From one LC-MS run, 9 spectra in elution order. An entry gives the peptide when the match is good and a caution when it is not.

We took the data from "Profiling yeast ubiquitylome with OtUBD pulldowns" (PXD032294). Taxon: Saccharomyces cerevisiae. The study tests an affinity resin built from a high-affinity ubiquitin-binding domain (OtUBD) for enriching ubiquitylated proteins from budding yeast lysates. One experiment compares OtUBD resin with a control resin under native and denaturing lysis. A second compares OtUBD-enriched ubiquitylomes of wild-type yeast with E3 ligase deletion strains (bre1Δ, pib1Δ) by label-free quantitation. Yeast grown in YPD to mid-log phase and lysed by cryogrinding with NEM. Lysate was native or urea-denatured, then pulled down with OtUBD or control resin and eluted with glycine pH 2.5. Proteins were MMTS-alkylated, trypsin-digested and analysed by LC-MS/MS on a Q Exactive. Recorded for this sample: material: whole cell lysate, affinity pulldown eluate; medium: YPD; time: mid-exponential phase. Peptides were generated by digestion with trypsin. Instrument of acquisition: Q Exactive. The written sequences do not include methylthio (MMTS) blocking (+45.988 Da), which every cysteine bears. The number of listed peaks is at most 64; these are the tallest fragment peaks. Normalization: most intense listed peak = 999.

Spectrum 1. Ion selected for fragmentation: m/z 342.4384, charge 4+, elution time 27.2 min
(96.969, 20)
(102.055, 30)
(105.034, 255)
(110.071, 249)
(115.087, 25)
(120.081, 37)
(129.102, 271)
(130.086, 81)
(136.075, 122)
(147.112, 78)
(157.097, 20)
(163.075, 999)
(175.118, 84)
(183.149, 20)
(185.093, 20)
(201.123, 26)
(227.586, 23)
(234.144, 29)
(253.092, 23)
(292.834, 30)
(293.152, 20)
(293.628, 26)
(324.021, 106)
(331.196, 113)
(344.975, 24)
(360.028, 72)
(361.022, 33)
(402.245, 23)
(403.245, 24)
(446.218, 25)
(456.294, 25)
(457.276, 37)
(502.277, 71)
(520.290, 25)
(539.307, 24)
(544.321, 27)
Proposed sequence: KVKEEGLHDPSK, leaning
Annotation:
(96.969, 20) n/a
(102.055, 30) imm(E)
(105.034, 255) n/a
(110.071, 249) imm(H)
(115.087, 25) n/a
(120.081, 37) n/a
(129.102, 271) y1-H2O
(130.086, 81) y1-NH3
(136.075, 122) n/a
(147.112, 78) y1
(157.097, 20) y3-H2O 2+
(163.075, 999) n/a
(175.118, 84) n/a
(183.149, 20) n/a
(185.093, 20) n/a
(201.123, 26) n/a
(227.586, 23) n/a
(234.144, 29) y2
(253.092, 23) n/a
(292.834, 30) n/a
(293.152, 20) n/a
(293.628, 26) n/a
(324.021, 106) n/a
(331.196, 113) y3
(344.975, 24) n/a
(360.028, 72) n/a
(361.022, 33) n/a
(402.245, 23) n/a
(403.245, 24) n/a
(446.218, 25) y4
(456.294, 25) n/a
(457.276, 37) n/a
(502.277, 71) n/a
(520.290, 25) n/a
(539.307, 24) n/a
(544.321, 27) n/a

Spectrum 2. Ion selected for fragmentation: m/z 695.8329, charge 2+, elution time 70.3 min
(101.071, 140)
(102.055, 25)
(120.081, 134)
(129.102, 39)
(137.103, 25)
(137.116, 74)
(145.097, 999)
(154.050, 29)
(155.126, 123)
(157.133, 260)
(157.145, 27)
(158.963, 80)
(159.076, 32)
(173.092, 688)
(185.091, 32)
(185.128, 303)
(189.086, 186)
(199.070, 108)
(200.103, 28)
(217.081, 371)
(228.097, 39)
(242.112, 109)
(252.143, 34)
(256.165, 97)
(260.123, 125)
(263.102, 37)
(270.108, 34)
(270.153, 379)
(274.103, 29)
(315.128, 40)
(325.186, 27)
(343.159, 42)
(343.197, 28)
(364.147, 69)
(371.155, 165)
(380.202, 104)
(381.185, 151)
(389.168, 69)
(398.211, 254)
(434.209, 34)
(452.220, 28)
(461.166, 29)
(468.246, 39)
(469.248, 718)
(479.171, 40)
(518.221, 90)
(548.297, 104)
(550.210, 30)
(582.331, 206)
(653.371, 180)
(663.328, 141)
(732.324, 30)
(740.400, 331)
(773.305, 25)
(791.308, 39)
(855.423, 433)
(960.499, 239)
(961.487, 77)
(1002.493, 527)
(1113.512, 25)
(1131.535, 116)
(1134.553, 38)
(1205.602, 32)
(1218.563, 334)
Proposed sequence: none found

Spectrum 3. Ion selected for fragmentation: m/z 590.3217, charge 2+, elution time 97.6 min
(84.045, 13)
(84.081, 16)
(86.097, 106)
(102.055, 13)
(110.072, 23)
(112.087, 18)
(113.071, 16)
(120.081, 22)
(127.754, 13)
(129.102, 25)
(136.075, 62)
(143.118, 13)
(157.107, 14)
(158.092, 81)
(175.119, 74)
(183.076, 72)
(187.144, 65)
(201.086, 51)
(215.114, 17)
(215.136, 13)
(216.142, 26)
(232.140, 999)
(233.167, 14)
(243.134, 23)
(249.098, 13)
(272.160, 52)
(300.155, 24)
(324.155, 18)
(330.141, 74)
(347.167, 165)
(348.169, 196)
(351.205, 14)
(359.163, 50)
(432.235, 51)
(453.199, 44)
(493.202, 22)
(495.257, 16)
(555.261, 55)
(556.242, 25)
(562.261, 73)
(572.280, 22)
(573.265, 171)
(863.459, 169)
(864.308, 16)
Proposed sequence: none found

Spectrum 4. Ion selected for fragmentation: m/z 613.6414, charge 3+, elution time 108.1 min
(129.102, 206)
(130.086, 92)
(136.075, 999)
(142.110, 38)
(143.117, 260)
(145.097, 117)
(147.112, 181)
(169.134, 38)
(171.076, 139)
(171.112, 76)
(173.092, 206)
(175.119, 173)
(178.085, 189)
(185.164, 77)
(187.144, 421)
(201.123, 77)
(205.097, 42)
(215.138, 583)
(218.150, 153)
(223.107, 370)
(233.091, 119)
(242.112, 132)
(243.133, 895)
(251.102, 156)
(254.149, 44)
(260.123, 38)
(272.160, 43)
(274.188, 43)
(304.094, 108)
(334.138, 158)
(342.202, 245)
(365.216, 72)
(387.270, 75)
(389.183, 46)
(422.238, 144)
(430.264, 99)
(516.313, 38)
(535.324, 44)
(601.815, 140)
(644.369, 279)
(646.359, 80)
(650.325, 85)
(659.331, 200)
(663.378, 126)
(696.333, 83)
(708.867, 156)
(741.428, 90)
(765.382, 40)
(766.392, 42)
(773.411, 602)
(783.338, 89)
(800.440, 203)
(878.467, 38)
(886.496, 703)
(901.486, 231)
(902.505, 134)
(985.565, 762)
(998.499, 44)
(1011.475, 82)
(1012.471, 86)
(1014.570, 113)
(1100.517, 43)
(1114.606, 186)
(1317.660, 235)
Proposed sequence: unknown

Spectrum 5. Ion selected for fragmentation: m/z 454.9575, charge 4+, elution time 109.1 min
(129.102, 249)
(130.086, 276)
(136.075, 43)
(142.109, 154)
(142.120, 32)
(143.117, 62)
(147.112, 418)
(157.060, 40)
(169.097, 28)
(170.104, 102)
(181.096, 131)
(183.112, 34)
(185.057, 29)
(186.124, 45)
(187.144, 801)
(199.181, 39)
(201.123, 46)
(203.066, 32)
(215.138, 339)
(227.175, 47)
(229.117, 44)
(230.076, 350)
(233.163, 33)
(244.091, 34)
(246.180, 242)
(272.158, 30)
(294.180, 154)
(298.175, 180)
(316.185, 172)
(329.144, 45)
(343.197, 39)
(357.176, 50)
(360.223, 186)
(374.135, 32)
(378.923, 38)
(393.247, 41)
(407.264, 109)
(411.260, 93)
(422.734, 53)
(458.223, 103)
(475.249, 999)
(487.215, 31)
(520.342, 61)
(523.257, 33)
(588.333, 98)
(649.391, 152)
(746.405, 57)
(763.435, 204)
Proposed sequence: unassigned

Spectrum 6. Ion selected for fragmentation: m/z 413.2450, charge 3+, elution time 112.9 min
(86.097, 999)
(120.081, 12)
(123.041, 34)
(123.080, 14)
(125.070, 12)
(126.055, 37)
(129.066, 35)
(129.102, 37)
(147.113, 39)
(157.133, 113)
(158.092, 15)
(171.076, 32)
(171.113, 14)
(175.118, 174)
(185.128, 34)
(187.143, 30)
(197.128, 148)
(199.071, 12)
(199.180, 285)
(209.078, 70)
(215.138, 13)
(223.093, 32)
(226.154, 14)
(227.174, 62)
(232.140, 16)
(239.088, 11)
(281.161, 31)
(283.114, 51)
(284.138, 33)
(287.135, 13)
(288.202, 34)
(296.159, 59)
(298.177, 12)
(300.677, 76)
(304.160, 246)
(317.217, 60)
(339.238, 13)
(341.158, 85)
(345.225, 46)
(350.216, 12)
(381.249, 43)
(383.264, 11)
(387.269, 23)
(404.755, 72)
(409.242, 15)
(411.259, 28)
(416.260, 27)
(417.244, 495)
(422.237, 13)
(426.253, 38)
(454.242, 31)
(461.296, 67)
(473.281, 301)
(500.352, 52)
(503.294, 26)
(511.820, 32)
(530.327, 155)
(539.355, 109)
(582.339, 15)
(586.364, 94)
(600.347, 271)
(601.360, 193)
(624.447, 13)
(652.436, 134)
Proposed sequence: no peptide assigned

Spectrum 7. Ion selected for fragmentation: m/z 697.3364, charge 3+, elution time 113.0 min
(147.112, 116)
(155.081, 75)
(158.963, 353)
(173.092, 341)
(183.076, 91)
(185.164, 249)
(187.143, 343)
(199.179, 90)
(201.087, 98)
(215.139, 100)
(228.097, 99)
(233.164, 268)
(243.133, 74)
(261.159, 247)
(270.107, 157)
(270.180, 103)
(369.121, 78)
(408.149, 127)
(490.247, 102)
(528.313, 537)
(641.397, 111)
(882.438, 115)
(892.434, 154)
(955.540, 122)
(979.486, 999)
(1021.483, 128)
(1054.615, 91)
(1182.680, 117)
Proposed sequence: EASSSVQM(+15.99)FKPPEFSQFK, tentative
Annotation:
(147.112, 116) y1
(155.081, 75) n/a
(158.963, 353) n/a
(173.092, 341) a2
(183.076, 91) b2-H2O
(185.164, 249) n/a
(187.143, 343) n/a
(199.179, 90) n/a
(201.087, 98) b2
(215.139, 100) n/a
(228.097, 99) n/a
(233.164, 268) n/a
(243.133, 74) n/a
(261.159, 247) n/a
(270.107, 157) b3-H2O
(270.180, 103) n/a
(369.121, 78) n/a
(408.149, 127) n/a
(490.247, 102) y8 2+
(528.313, 537) n/a
(641.397, 111) n/a
(882.438, 115) y7
(892.434, 154) n/a
(955.540, 122) n/a
(979.486, 999) y8
(1021.483, 128) n/a
(1054.615, 91) n/a
(1182.680, 117) n/a

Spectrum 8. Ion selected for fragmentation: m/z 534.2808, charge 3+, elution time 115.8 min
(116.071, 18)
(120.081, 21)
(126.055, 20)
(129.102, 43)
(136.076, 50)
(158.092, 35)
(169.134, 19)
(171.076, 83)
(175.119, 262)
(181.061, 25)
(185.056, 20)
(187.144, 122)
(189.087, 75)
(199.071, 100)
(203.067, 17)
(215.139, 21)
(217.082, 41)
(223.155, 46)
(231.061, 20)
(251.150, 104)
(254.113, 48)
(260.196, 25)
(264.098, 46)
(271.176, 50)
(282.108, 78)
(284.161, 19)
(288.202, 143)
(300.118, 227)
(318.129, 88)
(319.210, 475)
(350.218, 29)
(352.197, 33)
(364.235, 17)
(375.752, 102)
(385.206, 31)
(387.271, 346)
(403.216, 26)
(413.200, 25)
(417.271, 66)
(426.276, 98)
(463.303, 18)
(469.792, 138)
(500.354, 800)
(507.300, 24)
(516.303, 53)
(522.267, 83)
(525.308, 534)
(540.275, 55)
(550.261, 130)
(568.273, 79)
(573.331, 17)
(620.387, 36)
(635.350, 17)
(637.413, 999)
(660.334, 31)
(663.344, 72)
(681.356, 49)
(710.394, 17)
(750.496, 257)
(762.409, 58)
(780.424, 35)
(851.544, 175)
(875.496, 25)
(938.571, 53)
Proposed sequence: no reliable match

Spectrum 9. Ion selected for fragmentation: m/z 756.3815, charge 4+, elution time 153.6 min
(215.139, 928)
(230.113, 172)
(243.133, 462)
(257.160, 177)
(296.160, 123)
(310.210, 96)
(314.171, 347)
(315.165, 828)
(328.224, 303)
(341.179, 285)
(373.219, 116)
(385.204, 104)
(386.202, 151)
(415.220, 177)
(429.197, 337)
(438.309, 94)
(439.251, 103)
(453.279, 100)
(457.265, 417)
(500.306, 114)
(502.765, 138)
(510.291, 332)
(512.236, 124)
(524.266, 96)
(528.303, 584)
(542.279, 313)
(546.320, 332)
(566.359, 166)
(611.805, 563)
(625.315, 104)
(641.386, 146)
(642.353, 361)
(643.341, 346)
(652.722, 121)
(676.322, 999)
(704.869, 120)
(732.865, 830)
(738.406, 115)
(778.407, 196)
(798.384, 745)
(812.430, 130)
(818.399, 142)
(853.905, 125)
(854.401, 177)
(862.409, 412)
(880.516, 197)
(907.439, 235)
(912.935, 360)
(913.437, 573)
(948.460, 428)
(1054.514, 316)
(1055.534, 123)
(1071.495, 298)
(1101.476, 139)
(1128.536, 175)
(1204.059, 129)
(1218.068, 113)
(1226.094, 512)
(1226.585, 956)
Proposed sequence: no reliable match